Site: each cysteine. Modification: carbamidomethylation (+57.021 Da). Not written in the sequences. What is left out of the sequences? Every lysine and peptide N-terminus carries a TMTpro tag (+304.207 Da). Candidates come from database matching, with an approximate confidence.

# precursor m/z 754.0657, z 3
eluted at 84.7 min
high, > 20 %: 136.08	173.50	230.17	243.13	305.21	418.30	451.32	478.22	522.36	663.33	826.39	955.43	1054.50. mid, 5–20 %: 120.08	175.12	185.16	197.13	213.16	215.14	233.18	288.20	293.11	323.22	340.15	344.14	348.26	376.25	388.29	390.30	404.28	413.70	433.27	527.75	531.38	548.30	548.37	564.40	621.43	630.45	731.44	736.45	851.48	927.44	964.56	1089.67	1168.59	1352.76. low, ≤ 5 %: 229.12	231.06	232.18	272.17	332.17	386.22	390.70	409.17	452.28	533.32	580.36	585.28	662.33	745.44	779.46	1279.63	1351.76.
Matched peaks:
b6: 955.43
y2: 522.36
y1: 451.32
b4: 663.33
b7: 1054.50
whole tag: 305.21
b5: 826.39
imm. Y: 136.08
internal-LE: 243.13
y3: 621.43
y5: 851.48
b3: 548.30
internal-LE-CO: 215.14
internal-YE: 293.11
y4: 736.45
b2: 433.27
internal-LDD: 344.14
b1: 376.25
a6: 927.44
internal-VL-CO: 185.16
a1: 348.26
internal-VL: 213.16
y6: 964.56
internal-EV: 229.12
internal-DD: 231.06
Interpretation: AGDDYEVLELDDVAK
Confidence: 99%
Mass error: -0.7 ppm
Intensity explained: 67%
Bond coverage: 13 of 14
Protein's organism: Rattus norvegicus
Observed mass: 2259.175 Da

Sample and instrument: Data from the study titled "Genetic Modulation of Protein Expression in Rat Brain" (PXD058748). Taxonomy: Rattus norvegicus. Experimental condition: material: whole brain. Digestion of the proteins employed trypsin. Instrument: Orbitrap Fusion (fragmentation by HCD).